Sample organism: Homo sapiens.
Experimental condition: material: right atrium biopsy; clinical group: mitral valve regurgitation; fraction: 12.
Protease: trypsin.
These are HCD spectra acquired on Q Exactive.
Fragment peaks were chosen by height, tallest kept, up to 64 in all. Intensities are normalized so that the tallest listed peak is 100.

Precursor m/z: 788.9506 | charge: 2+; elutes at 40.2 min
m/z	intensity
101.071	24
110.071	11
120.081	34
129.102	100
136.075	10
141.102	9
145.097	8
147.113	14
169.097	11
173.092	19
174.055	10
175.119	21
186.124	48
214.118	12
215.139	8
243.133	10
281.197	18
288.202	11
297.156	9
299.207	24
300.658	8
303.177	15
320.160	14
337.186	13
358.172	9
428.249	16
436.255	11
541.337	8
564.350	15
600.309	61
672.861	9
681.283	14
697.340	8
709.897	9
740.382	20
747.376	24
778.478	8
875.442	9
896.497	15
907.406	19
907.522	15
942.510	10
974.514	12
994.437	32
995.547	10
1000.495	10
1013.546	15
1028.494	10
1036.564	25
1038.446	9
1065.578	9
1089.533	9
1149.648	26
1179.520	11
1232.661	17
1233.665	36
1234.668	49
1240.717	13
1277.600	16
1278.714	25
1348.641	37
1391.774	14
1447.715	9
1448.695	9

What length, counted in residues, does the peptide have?
The peptide has 13 residues.

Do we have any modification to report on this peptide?
Yes. Modification entry: oxidation to kynurenine on W12.

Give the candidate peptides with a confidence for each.
GKIELEETIKVW[Trp->Kynurenin]K
ID confidence: strong, 90%

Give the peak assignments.
  129.102 y1-18
  147.113 y1
  169.097 b2-17
  186.124 b2
  281.197 b3-18
  299.207 b3
  320.160 y2-17
  337.186 y2
  428.249 b4
  436.255 y3
  541.337 b5
  564.350 y4
  778.478 y6
  907.522 y7
  995.547 b9-18
  1013.546 b9
  1036.564 y8
  1149.648 y9
  1240.717 b11
  1391.774 y11

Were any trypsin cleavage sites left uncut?
Yes, 2: after K2 and K10.